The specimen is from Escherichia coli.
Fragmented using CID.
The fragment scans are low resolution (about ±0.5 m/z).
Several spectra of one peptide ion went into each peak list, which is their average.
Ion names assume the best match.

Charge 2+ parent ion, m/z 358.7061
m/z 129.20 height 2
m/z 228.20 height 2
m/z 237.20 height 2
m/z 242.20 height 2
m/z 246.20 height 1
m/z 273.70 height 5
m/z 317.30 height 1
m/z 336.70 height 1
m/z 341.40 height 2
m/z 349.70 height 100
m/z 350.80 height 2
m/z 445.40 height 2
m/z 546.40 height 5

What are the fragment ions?
y5+ at 546.40 | y5++ at 273.70 | prec-H2O++ at 349.70

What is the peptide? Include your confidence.
GLTQAAR
Match probability: 99%

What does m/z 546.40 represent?
The ion at m/z 546.40 is y5+, corresponding to the last 5 residues (TQAAR), charge 1+.

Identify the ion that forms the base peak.
The ion prec-H2O++ accounts for m/z 349.70: the whole peptide after loss of water.